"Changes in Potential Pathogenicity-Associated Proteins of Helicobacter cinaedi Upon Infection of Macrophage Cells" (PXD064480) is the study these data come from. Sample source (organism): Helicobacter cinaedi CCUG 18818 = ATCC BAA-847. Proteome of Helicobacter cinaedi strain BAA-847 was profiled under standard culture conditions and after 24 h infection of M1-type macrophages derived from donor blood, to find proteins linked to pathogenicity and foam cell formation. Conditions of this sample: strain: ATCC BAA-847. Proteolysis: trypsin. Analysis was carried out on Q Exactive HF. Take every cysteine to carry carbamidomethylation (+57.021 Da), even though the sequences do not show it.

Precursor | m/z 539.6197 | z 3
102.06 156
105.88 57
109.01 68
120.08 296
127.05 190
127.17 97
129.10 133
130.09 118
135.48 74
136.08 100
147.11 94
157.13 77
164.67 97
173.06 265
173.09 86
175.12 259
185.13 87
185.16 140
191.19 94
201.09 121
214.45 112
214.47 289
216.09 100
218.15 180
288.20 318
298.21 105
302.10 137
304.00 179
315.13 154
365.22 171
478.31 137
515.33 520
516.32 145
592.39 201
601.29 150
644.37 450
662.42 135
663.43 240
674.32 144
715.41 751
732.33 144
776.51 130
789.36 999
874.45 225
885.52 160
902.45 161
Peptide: DLRESMGIAENLIR
Certainty: very high, 99%
Other candidates: none close
Theoretical neutral mass: 1615.8352 Da
Cleavages seen: 8 of 13
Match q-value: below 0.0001
Protein match: Cystathionine beta-lyase (metC, A0AAI8MLY3)
Position in protein: 346-359
Organism: Helicobacter cinaedi
Neutral mass: 1615.837 Da
Order not fixed by the main ion series: D1-S5, N11-L12
Peak labels:
102.06 156 imm(E)
105.88 57 ?
109.01 68 ?
120.08 296 ?
127.05 190 ?
127.17 97 ?
129.10 133 ?
130.09 118 ?
135.48 74 ?
136.08 100 ?
147.11 94 ?
157.13 77 int IA-CO
164.67 97 ?
173.06 265 ?
173.09 86 int AE-CO
175.12 259 y1
185.13 87 int IA
185.16 140 ?
191.19 94 ?
201.09 121 int AE
214.45 112 ?
214.47 289 ?
216.09 100 ?
218.15 180 ?
288.20 318 y2
298.21 105 ?
302.10 137 ?
304.00 179 ?
315.13 154 int AEN
365.22 171 ?
478.31 137 ?
515.33 520 y4
516.32 145 ?
592.39 201 ?
601.29 150 b5
644.37 450 y5
662.42 135 ?
663.43 240 ?
674.32 144 ?
715.41 751 y6
732.33 144 b6
776.51 130 ?
789.36 999 b7
874.45 225 ?
885.52 160 y8
902.45 161 b8